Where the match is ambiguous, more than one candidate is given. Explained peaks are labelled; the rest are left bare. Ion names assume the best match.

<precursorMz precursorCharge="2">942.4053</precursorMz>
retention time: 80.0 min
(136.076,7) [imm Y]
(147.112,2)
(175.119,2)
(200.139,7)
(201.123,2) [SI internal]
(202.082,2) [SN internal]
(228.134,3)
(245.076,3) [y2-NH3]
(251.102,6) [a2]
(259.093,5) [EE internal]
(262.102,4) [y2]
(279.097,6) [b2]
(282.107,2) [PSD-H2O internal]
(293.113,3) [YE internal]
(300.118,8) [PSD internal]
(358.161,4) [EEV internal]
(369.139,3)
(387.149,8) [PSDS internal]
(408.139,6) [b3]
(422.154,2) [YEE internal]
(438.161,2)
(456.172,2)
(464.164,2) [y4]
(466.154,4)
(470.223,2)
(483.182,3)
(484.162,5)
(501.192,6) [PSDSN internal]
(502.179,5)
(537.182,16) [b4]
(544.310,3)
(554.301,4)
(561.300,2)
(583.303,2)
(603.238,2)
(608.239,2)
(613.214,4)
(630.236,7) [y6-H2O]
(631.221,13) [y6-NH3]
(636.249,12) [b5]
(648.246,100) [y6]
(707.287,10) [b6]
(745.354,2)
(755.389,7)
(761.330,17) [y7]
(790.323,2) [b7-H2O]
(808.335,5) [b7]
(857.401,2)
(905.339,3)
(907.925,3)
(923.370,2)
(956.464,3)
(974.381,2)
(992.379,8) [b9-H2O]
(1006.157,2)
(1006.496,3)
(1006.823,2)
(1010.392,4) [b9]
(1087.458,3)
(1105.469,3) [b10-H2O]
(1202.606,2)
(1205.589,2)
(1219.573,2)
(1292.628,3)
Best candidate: DYEEVATDSIIPSDSNE
Reliability: almost certain
Calculated monoisotopic mass: 1882.7956 Da; Precursor mass error: +0.2 ppm; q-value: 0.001; Observed mass: 1882.796 Da; Peptide ends: one end was not made by the enzyme

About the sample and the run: The sample was taken from Nasonia vitripennis. Peptides were produced with trypsin as the protease. What were the spectra measured on? Q Exactive HF.